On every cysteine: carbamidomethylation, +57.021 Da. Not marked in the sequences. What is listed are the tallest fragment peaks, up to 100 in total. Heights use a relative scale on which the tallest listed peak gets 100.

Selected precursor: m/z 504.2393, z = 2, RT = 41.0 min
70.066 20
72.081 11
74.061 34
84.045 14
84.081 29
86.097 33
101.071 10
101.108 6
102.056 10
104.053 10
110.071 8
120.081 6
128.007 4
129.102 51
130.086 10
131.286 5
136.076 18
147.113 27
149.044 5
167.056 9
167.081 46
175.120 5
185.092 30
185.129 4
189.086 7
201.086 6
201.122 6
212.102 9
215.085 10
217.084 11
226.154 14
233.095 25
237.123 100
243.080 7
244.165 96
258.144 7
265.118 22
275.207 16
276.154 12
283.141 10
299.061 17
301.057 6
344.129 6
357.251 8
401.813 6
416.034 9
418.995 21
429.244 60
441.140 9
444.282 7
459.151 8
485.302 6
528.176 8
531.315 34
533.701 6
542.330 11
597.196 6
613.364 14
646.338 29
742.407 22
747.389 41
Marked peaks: [(147.113, "y1"), (244.165, "y2"), (357.251, "y3"), (444.282, "y4"), (531.315, "y5"), (646.338, "y6"), (747.389, "y7"), (129.102, "y1-H2O"), (130.086, "y1-NH3"), (226.154, "y2-H2O"), (243.080, "b2-H2O"), (344.129, "b3-H2O"), (459.151, "b4-H2O"), (102.056, "a1"), (233.095, "a2"), (70.066, "immonium P"), (74.061, "immonium T"), (84.045, "immonium E-H2O"), (84.081, "immonium K-NH3"), (86.097, "immonium L/I"), (101.108, "immonium K"), (104.053, "immonium M")]
Peptide call: EMTDSSLPK
Certainty: confident, 99%
Chemical formula: C41H70N10O17S
Theoretical neutral mass: 1006.4641 Da
Precursor mass error: -0.1 ppm
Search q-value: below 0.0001
Organism: Bacillus atrophaeus
Precursor neutral mass: 1006.464 Da

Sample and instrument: The sample comes from Bacillus atrophaeus ATCC 9372. The proteins were cleaved with trypsin. Data were collected on Q Exactive HF.